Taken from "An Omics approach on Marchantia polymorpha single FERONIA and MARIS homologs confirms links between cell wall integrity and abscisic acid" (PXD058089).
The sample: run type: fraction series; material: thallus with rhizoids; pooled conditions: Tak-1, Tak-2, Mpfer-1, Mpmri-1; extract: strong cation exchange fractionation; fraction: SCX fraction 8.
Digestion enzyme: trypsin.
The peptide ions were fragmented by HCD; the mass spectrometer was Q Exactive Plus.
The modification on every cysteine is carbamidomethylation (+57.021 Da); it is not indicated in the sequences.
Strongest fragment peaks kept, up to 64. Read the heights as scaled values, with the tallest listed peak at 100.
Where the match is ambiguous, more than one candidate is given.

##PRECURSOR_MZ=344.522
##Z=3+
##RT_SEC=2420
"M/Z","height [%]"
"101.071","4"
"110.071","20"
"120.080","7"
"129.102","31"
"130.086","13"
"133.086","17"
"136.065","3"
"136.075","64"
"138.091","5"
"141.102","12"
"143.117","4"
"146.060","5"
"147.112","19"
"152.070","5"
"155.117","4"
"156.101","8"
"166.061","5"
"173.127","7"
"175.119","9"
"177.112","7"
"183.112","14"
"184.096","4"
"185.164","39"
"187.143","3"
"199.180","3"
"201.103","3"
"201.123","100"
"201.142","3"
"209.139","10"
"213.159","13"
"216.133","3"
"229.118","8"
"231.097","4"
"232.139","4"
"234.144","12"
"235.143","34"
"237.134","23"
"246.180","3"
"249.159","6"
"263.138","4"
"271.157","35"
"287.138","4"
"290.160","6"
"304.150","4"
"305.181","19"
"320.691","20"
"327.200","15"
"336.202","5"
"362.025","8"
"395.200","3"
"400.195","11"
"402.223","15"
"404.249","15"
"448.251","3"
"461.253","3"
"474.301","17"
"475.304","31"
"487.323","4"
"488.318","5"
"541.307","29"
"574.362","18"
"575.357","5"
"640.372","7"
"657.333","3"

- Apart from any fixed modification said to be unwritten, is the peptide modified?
  The answer is no.

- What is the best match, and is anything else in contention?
  1. DLYVHVASK (confidence 99%)

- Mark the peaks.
  m/z 110.071: H immonium
m/z 129.102: y1-18
m/z 130.086: y1-17
m/z 136.075: Y immonium
m/z 147.112: y1
m/z 201.123: a2
m/z 209.139: int(VH-28)
m/z 216.133: y2-18
m/z 229.118: b2
m/z 234.144: y2
m/z 235.143: int(YV-28)
m/z 237.134: int(VH)
m/z 263.138: int(YV)
m/z 271.157: y5^2
m/z 305.181: y3
m/z 320.691: y6^2
m/z 336.202: int(VHV)
m/z 395.200: int(HVAS)
m/z 400.195: int(YVH)
m/z 402.223: y7^2
m/z 404.249: y4
m/z 541.307: y5
m/z 640.372: y6

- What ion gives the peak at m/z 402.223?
  That peak, m/z 402.223, is y7^2: the last 7 residues (YVHVASK), charge 2+.

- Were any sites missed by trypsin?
  There are none.